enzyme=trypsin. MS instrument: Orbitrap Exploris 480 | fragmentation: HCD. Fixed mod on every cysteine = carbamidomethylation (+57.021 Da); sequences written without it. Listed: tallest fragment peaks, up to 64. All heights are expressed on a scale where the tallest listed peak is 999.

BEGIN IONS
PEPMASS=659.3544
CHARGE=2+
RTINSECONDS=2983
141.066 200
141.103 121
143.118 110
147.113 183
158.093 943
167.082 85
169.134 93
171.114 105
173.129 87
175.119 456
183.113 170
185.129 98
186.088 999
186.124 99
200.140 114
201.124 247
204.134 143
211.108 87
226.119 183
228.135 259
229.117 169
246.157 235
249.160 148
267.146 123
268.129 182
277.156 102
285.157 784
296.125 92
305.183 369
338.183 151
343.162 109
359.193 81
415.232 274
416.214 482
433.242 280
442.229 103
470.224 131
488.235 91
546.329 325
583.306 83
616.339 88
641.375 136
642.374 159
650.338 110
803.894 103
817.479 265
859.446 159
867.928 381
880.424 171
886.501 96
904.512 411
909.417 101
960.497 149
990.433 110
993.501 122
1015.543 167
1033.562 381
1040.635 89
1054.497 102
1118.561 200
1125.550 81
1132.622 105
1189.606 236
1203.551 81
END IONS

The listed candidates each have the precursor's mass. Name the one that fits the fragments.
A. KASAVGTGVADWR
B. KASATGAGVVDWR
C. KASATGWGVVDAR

C (KASATGWGVVDAR).

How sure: 90%
Identified fragments: y1-NH3+ (158.093), y1+ (175.119), b2-NH3+ (183.113), b2+ (200.140), y2+ (246.157), b5-NH3+ (442.229), y6+ (616.339), p-H2O++ (650.338), y8+ (859.446), y9+ (960.497), y11+ (1118.561), y12+ (1189.606)